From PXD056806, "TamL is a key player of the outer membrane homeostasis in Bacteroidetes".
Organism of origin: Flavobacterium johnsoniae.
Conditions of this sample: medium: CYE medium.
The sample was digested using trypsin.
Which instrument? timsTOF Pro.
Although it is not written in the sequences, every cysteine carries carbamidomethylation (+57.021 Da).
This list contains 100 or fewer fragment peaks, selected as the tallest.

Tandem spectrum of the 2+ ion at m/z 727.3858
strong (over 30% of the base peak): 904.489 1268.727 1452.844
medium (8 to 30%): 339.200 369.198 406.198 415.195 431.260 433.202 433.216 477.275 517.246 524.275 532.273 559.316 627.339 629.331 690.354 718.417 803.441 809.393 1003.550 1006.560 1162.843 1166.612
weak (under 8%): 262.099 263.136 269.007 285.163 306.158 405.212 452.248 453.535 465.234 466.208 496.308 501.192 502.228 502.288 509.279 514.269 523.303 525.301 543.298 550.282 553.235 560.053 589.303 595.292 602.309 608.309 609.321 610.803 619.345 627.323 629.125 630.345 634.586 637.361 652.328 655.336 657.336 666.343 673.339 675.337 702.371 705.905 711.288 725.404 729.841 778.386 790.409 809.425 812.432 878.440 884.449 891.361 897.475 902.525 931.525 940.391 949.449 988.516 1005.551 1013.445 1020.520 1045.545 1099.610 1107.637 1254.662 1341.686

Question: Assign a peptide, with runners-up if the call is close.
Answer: LSSYVTLMQGNIK (prob. 0.99)

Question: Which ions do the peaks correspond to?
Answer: [(431.260, "y4"), (433.202, "b4-H2O"), (502.288, "y9²⁺"), (532.273, "b5-H2O"), (550.282, "b5"), (559.316, "y5"), (627.339, "y11²⁺"), (673.339, "y6-NH3"), (690.354, "y6"), (803.441, "y7"), (904.489, "y8"), (1003.550, "y9"), (1166.612, "y10")]

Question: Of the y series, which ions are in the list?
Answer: y4, y5, y6, y7, y8, y9, y10 and y11.

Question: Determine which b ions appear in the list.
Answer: b5.

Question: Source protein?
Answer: WGR domain-containing protein, predicted DNA-binding domain in MolR (SAMN05444388_102266, A0A1M5IV17), residues 476 to 488.

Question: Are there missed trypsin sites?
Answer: No missed cleavages.